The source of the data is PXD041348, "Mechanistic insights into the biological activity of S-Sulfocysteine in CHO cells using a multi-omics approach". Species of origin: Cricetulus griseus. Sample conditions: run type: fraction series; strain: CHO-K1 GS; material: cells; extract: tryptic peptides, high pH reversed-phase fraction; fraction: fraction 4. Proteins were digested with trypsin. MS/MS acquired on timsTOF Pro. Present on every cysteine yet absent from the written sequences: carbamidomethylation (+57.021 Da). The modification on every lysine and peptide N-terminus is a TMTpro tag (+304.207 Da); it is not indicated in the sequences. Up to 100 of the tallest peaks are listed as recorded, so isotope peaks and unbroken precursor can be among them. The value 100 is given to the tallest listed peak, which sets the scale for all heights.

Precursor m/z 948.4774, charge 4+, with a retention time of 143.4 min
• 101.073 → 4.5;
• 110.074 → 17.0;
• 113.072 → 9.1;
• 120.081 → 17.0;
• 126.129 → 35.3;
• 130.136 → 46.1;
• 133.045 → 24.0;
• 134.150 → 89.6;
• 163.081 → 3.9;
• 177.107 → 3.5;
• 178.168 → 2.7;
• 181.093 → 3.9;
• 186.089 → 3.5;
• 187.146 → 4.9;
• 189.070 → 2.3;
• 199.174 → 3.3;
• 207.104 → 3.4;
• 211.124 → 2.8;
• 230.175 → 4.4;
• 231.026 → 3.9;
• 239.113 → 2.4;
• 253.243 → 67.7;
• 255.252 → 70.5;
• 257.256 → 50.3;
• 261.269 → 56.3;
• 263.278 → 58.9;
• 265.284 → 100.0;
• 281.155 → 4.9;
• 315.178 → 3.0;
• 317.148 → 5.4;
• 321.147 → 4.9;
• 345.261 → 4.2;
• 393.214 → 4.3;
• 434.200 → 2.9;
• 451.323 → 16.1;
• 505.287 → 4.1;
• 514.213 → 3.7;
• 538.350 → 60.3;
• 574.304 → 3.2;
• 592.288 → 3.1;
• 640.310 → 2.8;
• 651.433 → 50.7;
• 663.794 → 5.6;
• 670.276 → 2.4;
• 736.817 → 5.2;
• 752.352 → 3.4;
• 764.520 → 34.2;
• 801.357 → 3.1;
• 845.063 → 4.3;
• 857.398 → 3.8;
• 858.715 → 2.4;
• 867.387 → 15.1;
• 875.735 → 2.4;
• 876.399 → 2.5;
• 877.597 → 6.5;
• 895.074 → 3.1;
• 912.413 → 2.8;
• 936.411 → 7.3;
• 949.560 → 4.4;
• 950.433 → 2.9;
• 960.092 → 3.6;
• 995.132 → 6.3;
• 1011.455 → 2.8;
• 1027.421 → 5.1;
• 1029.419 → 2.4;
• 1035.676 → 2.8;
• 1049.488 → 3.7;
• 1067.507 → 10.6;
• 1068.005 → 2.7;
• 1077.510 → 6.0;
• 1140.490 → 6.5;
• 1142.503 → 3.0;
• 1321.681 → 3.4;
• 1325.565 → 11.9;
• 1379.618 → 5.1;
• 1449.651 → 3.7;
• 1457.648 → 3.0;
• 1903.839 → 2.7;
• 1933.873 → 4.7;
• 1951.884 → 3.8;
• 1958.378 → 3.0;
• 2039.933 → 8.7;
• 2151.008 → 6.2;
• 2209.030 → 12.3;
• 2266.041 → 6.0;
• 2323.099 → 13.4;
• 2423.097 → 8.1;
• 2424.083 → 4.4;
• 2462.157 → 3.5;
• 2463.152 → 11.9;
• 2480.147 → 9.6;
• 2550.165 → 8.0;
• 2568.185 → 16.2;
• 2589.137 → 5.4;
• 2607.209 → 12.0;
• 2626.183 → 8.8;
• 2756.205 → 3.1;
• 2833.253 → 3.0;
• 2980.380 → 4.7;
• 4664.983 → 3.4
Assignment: AESCDCLQGFQLTHSLGGGTGSGMGTLLISK - 0.99
Mods: only the fixed ones
Share of listed intensity explained: 44%
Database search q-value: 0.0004
Observed mass: 3789.880 Da
Order taken from the database: A1-E2, S3-C4, Q8-G9, F10-H14, S15-G17, T20-S22, G23-M24, G25-T26
Matched peaks: 134.150 [tag reporter] | 538.350 [y2] | 651.433 [y3] | 130.136 [tag reporter] | 126.129 [tag reporter] | 764.520 [y4] | 120.081 [F immonium] | 110.074 [H immonium] | 2568.185 [b22] | 451.323 [y1] | 867.387 [b5] | 2323.099 [b19] | 2209.030 [b17] | 2607.209 [b23-H2O] | 1325.565 [b9] | 2463.152 [b21-H2O] | 1067.507 [b16-H2O++] | 2550.165 [b22-H2O] | 1140.490 [b7] | 877.597 [y5] | 2266.041 [b18] | 1027.421 [b6] | 1933.873 [b14-H2O] | 505.287 [b2] | 1951.884 [b14] | 752.352 [b4] | 574.304 [b3-H2O] | 2756.205 [b24] | 1457.648 [b26++] | 1011.455 [b15-NH3++] | 1035.676 [y7] | 1068.005 [b16-H2O++ 13C]